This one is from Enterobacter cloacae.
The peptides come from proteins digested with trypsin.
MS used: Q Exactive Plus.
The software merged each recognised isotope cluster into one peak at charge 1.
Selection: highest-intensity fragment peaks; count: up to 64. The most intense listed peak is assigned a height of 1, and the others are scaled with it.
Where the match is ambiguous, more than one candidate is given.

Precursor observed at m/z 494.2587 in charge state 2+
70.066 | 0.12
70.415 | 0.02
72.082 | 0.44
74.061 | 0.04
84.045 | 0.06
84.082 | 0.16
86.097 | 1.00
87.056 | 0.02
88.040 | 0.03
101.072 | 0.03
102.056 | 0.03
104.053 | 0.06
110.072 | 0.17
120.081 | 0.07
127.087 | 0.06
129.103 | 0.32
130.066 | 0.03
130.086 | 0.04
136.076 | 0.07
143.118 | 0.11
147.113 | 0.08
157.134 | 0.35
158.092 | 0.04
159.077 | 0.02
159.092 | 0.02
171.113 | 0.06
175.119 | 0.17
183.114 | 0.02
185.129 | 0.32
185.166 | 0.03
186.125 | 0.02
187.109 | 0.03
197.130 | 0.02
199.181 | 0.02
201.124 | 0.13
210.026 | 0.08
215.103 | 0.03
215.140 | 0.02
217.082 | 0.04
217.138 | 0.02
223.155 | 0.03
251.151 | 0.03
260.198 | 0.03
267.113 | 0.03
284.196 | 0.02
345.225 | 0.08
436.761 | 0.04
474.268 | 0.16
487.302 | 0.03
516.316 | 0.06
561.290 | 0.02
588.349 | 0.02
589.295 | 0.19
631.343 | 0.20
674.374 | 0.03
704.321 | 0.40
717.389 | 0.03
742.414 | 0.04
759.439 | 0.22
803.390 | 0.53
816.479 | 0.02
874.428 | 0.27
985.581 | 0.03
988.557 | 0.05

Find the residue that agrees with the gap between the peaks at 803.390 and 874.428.
The peaks are 71.038 apart, matching alanine (A) with residue mass 71.037.

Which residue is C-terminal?
Arginine, R.

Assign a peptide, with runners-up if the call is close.
LAVDDEGIR (0.99)

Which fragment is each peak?
86.097 immonium L/I, 803.390 y7+, 72.082 immonium V, 704.321 y6+, 157.134 a2+, 185.129 b2+, 874.428 y8+, 589.295 y5+, 175.119 y1+, 474.268 y4+, 143.118 internal-AV-CO, 345.225 y3+, 171.113 internal-AV, 84.045 immonium E-H2O, 158.092 y1-NH3+, 102.056 immonium E, 88.040 immonium D, 215.103 internal-VD, 187.109 internal-VD-CO, 284.196 b3+

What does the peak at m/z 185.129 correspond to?
The peak at m/z 185.129 belongs to b2+, i.e. the first 2 residues (LA), charge 1+.

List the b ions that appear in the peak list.
b2 and b3.